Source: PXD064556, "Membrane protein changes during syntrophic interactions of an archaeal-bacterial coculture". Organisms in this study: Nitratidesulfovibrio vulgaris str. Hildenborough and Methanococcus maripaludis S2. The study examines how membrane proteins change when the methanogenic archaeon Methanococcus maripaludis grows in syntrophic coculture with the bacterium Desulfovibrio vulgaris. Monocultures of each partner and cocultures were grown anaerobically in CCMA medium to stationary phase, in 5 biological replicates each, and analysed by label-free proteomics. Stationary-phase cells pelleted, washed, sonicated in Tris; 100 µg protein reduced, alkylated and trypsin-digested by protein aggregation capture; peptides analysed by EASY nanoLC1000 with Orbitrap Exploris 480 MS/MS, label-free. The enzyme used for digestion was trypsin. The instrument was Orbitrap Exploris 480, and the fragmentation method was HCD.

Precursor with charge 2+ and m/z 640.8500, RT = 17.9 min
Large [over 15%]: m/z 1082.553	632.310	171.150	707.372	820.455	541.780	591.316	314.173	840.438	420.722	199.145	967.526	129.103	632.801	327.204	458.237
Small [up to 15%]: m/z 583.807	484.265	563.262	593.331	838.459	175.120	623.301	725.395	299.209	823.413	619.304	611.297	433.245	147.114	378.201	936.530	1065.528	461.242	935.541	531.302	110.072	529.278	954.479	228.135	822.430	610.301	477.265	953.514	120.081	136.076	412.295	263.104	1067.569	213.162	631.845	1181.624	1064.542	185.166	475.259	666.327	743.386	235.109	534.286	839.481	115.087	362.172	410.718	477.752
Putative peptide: VVDFLNSKSGSK, probability 0.99
Precursor mass error: +6.4 ppm | Matched intensity: 55% | Source protein: Protein DsvD (dsvD, Q46582) | Protein positions: 8-19 | Observed mass: 1279.685 Da | Stretches of unproven order: S7-K8, S9-S11
Ion assignments:
ion	m/z
y10	1082.553
a2	171.150
y7	707.372
y8	820.455
y10^2+	541.780
y11^2+	591.316
b3	314.173
b2	199.145
y9	967.526
y1-H2O	129.103
y9^2+	484.265
y6	593.331
a4	433.245
y1	147.114
y4	378.201
y10-NH3	1065.528
b4	461.242
internal LN	228.135
imm F	120.081
internal DF	263.104
prec-H2O^2+	631.845
y11	1181.624
y10-H2O	1064.542
y9-H2O^2+	475.259
internal DF-CO	235.109
internal VDF	362.172